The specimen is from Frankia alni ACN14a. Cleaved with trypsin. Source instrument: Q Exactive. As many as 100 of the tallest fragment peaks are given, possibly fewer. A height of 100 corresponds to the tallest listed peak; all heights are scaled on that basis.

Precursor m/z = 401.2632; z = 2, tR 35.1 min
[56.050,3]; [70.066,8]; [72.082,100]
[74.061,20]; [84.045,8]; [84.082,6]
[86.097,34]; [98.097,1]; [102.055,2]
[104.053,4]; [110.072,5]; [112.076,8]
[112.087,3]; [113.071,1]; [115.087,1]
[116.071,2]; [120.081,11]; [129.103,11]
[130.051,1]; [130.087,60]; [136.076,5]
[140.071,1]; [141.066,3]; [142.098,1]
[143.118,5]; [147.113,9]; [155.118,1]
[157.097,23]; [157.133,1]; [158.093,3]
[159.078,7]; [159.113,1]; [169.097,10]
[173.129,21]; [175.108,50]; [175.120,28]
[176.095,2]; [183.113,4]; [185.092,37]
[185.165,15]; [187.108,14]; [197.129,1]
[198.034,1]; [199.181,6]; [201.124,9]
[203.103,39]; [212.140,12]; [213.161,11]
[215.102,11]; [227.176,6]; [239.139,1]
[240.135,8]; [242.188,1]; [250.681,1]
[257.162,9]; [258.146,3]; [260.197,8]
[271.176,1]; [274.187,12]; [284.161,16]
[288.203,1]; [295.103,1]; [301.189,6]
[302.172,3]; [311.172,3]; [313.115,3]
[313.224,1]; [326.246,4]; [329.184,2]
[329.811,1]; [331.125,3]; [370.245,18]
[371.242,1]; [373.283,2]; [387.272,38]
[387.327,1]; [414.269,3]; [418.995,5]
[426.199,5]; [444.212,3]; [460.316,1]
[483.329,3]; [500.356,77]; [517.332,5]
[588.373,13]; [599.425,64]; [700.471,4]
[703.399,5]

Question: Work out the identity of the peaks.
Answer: 175.120 = y1 +R; 274.187 = y2 +V; 387.272 = y3 +L; 500.356 = y4 +L; 250.681 = y4²⁺; 599.425 = y5 +V; 700.471 = y6 +T; 203.103 = b2 +TT; 302.172 = b3 +V; 158.093 = y1-NH3; 257.162 = y2-NH3; 370.245 = y3-NH3; 483.329 = y4-NH3; 185.092 = b2-H2O; 284.161 = b3-H2O; 74.061 = a1; 175.108 = a2; 173.129 = TV-CO internal; 183.113 = TV-H2O internal; 185.165 = VL-CO internal; 199.181 = LL-CO internal; 201.124 = TV internal; 213.161 = VL internal; 227.176 = LL internal; 326.246 = VLL internal; 72.082 = Imm-V; 86.097 = Imm-L/I; 112.087 = Imm-R-NH3

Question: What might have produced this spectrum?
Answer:
1. TTVLLVR (near certain)
Probable co-eluting peptide: VDAGSLLK (2+), giving 147.113 = y1; 215.102 = b2; 260.197 = y2; 373.283 = y3; 460.316 = y4; 517.332 = y5; 588.373 = y6; 703.399 = y7